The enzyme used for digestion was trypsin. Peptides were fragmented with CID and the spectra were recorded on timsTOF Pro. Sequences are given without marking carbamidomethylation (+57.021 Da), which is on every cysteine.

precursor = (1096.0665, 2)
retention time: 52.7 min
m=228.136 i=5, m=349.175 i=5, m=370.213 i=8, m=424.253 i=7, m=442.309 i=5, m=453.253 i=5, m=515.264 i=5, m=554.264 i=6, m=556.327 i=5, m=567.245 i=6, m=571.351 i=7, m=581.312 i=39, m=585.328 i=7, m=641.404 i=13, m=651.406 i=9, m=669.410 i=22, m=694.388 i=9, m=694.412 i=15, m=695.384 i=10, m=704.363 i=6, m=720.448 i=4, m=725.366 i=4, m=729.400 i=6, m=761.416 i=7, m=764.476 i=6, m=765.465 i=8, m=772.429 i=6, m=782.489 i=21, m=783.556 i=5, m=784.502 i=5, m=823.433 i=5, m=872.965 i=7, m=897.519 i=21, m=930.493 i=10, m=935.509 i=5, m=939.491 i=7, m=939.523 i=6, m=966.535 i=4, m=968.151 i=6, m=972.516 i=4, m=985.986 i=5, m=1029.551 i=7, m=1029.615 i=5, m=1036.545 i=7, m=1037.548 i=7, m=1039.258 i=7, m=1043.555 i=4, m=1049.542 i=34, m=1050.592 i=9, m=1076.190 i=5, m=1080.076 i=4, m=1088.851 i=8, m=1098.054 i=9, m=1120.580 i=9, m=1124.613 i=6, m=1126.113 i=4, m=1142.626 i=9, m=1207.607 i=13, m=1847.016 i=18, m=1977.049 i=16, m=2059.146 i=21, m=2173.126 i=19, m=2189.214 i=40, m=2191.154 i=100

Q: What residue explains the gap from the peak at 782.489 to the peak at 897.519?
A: Spacing 115.030 -> aspartate (D), residue mass 115.027.

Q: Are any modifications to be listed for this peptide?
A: No, there is none to report.

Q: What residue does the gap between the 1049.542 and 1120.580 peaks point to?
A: gap=71.038; residue=alanine (A); residue mass=71.037

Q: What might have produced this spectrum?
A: TLVQNLLDSSAPEELPNHLT
Assignment confidence: secure, 99%

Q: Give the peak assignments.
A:
370.213	y3
556.327	b5
581.312	y5
641.404	a6
669.410	b6
694.388	y6
764.476	b7-H2O
765.465	b7-NH3
782.489	b7
823.433	y7
897.519	b8
939.491	y17++
966.535	b9-H2O
1036.545	b19++
1049.542	y9
1120.580	y10
1124.613	b11-H2O
1142.626	b11
1207.607	y11
1977.049	y18
2191.154	precursor